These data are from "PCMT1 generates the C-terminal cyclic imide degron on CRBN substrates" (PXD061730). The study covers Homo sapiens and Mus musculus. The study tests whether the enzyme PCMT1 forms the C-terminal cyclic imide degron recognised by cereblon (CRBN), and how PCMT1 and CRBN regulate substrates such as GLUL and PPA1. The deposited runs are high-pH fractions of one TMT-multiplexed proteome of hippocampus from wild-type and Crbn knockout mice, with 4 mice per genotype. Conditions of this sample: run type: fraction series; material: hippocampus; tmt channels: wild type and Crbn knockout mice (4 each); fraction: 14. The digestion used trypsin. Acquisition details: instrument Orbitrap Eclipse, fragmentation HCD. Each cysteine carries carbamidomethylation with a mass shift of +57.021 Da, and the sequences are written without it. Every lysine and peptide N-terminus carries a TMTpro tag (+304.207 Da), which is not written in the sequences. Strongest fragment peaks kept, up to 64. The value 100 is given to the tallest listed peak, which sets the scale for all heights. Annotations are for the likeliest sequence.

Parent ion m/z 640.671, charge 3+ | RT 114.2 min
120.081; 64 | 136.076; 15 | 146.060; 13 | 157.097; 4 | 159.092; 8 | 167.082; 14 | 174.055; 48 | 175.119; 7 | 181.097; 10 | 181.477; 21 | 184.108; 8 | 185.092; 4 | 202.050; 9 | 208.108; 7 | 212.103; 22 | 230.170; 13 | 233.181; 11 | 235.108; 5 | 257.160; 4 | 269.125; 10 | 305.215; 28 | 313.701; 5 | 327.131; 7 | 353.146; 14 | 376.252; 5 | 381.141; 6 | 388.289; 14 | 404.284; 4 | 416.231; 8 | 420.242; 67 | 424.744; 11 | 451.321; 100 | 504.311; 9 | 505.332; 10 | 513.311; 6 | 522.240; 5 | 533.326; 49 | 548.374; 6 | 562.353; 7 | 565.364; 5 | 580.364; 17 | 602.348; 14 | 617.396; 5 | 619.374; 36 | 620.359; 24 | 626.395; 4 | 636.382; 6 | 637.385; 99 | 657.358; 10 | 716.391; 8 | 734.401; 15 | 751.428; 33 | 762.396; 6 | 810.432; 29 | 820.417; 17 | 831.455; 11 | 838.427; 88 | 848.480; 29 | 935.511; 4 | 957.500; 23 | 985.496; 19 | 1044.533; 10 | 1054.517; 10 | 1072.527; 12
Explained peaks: 451.321: y1; 637.385: y3; 838.427: b4; 420.242: b1; 120.081: imm. F; 533.326: b2; 619.374: y3-H2O; 751.428: y4; 810.432: a4; 848.480: y5; 305.215: intact tag; 620.359: b3; 957.500: a5; 212.103: int(PN); 985.496: b5; 580.364: y2; 820.417: b4-H2O; 734.401: y4-NH3; 167.082: int(SP-H2O); 602.348: b3-H2O; 1072.527: b6; 831.455: y5-NH3; 424.744: y5++; 1044.533: a6; 505.332: a2; 1054.517: b6-H2O; 269.125: int(PNG); 159.092: imm. W; 416.231: y5-NH3++; 184.108: int(PN-CO); 562.353: y2-H2O; 235.108: int(FS); 935.511: y6; 185.092: int(SP); 157.097: int(SP-CO)
Top candidate: DISW(+31.99)FSPNGEK
Confidence: fairly high
Formula: C74[13C]14H132N16[15N]4O27
Explained intensity: 76%
Bond coverage: 10 of 10
Measured neutral mass: 1918.991 Da